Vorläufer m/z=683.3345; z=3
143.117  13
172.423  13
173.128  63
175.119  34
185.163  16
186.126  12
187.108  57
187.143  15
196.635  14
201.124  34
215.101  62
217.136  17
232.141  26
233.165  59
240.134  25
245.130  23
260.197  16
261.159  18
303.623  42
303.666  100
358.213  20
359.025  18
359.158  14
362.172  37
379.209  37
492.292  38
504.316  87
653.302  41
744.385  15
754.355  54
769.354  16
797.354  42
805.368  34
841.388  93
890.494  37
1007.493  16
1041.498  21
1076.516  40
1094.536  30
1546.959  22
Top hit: unknown

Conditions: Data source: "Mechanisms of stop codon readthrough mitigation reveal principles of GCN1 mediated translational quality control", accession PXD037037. Species in the dataset: Caenorhabditis elegans and Homo sapiens. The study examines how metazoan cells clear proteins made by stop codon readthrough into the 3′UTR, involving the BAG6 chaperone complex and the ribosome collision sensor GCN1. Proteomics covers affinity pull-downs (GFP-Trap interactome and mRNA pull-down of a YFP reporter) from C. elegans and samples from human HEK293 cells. The peptides result from digestion with trypsin. Fragment spectra were generated by HCD and measured on Q Exactive HF.